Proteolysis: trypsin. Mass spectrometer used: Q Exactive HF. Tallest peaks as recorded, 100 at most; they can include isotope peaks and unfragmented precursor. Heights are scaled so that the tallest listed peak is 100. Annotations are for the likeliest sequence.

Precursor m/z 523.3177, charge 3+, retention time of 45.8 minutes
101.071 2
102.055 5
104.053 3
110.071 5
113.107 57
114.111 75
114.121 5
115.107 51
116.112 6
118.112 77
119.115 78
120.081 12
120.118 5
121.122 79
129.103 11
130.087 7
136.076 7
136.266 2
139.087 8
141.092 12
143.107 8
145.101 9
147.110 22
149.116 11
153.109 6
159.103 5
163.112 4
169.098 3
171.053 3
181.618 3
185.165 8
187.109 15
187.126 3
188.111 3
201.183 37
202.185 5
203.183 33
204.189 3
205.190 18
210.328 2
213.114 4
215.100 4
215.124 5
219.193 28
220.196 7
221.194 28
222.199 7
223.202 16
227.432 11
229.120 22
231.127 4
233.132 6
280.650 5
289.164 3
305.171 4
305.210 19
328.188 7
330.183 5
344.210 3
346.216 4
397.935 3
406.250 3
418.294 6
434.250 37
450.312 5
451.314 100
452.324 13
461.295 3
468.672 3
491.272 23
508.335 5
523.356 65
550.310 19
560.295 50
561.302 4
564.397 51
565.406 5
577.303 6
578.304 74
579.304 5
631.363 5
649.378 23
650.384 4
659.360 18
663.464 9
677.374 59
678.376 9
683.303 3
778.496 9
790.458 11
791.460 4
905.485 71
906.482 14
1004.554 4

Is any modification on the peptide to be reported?
Yes, this peptide carries an iTRAQ 8-plex tag on the N-terminus and an iTRAQ 8-plex tag on K9.

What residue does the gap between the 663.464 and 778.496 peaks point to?
The two peaks differ by 115.032; this matches aspartate (D), residue mass 115.027.

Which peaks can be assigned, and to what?
- y(1), 451.314
- y(2), 564.397
- y(3), 663.464
- y(4), 778.496
- b(1), 434.250
- b(2), 491.272
- b(3), 578.304
- b(4), 677.374
- b(5), 790.458
- b(6), 905.485
- b(7), 1004.554
- b(3)-H2O, 560.295
- b(4)-H2O, 659.360
- a(1), 406.250
- a(3), 550.310
- a(4), 649.378
- DV internal, 215.100
- immonium E, 102.055
- whole tag, 305.210
- reporter ion, 113.107
- reporter ion, 114.111
- reporter ion, 114.121
- reporter ion, 115.107
- reporter ion, 116.112
- reporter ion, 118.112
- reporter ion, 119.115
- reporter ion, 120.118
- reporter ion, 121.122
- b(3)-H2O M+1, 561.302
- y(2) M+1, 565.406
- b(3) M+1, 579.304
- a(4) M+1, 650.384
- b(4) M+1, 678.376
- b(5) M+1, 791.460
- b(6) M+1, 906.482

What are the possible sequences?
[iTRAQ8plex]-EGSVLDVLK[iTRAQ8plex]
Posterior probability: 99%

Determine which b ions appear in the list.
b1, b2, b3, b4, b5, b6 and b7.

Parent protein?
Nuclear pore complex protein Nup153 (NUP153, A0A452FV25), residues 607 to 615.